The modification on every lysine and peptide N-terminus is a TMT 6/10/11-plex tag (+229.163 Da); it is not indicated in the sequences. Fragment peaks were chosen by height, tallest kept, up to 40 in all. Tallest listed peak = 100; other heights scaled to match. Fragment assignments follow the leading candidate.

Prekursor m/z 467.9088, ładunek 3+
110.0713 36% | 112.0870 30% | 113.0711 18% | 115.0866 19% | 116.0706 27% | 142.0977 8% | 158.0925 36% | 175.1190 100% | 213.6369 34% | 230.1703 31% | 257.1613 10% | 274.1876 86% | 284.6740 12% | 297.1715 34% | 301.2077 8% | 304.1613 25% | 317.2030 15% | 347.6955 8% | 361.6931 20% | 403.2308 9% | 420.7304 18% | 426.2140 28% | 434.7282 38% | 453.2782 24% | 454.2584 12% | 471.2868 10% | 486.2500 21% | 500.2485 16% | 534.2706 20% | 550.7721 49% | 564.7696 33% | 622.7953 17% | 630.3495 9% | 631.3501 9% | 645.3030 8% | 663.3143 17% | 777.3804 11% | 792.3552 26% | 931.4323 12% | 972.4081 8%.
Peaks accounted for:
| m/z | ion |
|---|---|
| 175.1190 | y1 +R |
| 274.1876 | y2 +V |
| 403.2308 | y3 +E |
| 534.2706 | y4 +M |
| 663.3143 | y5 +E |
| 792.3552 | y6 +E |
| 317.2030 | b1 +S |
| 454.2584 | b2 +H |
| 434.7282 | b5++ +REE |
| 500.2485 | b6++ +M |
| 564.7696 | b7++ +E |
| 158.0925 | y1-NH3 |
| 257.1613 | y2-NH3 |
| 645.3030 | y5-H2O |
| 931.4323 | y7-NH3 |
| 297.1715 | b3-NH3++ |
| 361.6931 | b4-NH3++ |
| 426.2140 | b5-NH3++ |
| 110.0713 | imm(H) |
| 112.0870 | imm(R-NH3) |
| 230.1703 | cleaved tag |
Suggested sequence: SHREEMEVR
Assignment confidence: 99%
Modifications: only the fixed ones
Chemical formula: C54[13C]4H97N18[15N]O19S
Explained intensity: 65%
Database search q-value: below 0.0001
Observed mass: 1400.705 Da
Order not shown by the fragments: none

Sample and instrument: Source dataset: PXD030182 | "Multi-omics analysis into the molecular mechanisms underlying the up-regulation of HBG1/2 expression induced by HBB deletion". The biological material was derived from Homo sapiens. Sample conditions: strain: HUDEP2; material: cells; mixed conditions: wild type and HBB knockout. Cleavage enzyme: trypsin. Instrument: LTQ Orbitrap, HCD.